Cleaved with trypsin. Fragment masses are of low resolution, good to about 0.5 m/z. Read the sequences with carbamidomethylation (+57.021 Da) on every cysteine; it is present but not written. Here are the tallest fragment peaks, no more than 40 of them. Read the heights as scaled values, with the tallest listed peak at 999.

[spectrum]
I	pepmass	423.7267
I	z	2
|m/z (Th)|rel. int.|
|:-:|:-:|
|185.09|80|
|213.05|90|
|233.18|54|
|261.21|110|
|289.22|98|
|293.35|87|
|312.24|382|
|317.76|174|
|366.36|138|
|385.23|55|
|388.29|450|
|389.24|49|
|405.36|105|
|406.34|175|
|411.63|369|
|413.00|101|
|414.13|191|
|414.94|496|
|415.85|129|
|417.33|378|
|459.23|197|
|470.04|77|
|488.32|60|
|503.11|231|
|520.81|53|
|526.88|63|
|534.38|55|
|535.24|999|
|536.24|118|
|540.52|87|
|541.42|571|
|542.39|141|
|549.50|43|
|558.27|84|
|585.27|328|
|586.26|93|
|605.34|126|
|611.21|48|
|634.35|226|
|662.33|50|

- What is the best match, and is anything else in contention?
  1) DPVFVNR - 0.99

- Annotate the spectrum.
  y2 = 289.22, y3 = 388.29, y4 = 535.24, y5 = 634.35, y5^2 = 317.76, y6^2 = 366.36, b2 = 213.05, b3 = 312.24, b4 = 459.23, b5 = 558.27, a2 = 185.09, precursor-H2O^2 = 414.94, y3 iso1 = 389.24, y4 iso1 = 536.24

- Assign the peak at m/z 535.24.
  The peak at m/z 535.24 belongs to y4, i.e. the last 4 residues (FVNR), charge 1+.

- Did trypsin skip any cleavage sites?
  Missed sites: 0.